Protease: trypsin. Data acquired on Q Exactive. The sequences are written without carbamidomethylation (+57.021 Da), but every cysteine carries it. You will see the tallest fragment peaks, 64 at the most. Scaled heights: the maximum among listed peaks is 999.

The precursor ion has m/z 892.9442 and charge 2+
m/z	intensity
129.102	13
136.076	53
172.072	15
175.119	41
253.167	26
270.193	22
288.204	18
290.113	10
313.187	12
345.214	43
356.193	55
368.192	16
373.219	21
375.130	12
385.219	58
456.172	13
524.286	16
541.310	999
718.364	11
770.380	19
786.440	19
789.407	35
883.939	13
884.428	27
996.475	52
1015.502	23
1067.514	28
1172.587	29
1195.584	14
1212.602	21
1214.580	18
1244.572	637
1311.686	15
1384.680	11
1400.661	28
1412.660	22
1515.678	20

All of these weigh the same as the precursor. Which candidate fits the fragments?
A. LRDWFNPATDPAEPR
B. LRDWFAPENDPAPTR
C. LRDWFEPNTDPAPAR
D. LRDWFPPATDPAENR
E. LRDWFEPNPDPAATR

B

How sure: 0.99
Interpreted peaks: 175.12 -> y_1 | 373.22 -> y_3 | 541.31 -> y_5 | 770.38 -> y_7 | 996.48 -> y_9 | 1067.51 -> y_10 | 1214.58 -> y_11 | 1400.66 -> y_12 | 1515.68 -> y_13 | 270.19 -> b_2 | 385.22 -> b_3 | 718.36 -> b_5 | 789.41 -> b_6 | 1015.50 -> b_8 | 1244.57 -> b_10 | 1412.66 -> b_12 | 356.19 -> y_3-NH3 | 524.29 -> y_5-NH3 | 253.17 -> b_2-NH3 | 368.19 -> b_3-NH3 | 883.94 -> prec-H2O++ | 884.43 -> prec-NH3++ | 456.17 -> int PEND